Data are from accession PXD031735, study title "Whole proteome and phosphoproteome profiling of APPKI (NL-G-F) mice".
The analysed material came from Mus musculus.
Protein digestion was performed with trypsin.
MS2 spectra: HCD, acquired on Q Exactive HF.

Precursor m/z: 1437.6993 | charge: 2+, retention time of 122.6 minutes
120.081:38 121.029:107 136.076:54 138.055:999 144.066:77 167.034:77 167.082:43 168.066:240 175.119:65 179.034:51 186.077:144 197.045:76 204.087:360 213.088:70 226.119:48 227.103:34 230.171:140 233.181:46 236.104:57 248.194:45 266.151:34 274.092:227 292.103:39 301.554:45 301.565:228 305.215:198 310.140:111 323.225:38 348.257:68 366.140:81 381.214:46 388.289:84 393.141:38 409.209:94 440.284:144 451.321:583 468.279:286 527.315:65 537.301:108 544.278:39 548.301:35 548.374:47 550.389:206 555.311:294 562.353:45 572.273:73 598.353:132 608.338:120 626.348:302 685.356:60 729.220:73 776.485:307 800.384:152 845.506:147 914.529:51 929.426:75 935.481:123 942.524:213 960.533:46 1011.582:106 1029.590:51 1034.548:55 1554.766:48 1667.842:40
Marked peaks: 451.321 -> y1; 550.389 -> y2; 776.485 -> y4; 468.279 -> b1; 555.311 -> b2; 626.348 -> b3; 935.481 -> b6; 1034.548 -> b7; 1554.766 -> b11; 1667.842 -> b12; 845.506 -> y5-98; 537.301 -> b2-18; 608.338 -> b3-18; 440.284 -> a1; 527.315 -> a2; 598.353 -> a3; 266.151 -> APP internal; 310.140 -> PPD internal; 409.209 -> PPDV internal; 572.273 -> PPDVY internal; 685.356 -> PPDVYL internal; 136.076 -> imm Y; 305.215 -> whole tag
Hits:
- (+304.21)-YSAPPDVYLDEIPS(+79.97)S(+79.97)PEVK(+304.21) [0.75]
- (+304.21)-YSAPPDVY(+79.97)LDEIPSS(+79.97)PEVK(+304.21) [0.20]
Same sequence; the site is what is uncertain.
Protein match: Serine/threonine-protein kinase WNK2 (Wnk2, Q3UH66); Protein positions: 1712-1730